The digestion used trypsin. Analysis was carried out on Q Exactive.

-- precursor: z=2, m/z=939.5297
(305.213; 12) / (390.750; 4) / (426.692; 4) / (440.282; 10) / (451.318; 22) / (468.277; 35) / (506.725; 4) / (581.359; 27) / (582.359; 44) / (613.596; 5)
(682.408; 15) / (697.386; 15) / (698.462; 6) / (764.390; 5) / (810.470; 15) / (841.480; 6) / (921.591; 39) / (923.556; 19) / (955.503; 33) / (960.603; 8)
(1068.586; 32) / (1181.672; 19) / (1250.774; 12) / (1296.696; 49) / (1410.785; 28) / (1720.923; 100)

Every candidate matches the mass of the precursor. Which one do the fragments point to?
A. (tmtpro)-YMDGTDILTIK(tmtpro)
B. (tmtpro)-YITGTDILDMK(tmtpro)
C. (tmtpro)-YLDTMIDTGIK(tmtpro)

B: (tmtpro)-YITGTDILDMK(tmtpro). Tally of matched b and y ions: 3 for A, 13 for B and 4 for C.

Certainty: 99%
Peak annotations:
451.32,y(1) +K(tmtpro)
582.36,y(2) +M
697.39,y(3) +D
810.47,y(4) +L
923.56,y(5) +I
1410.79,y(10)
468.28,b(1) +(tmtpro)-Y
581.36,b(2) +I
682.41,b(3) +T
955.50,b(6) +GTD
1068.59,b(7) +I
1181.67,b(8) +L
1296.70,b(9) +D
440.28,a(1)
305.21,tag ion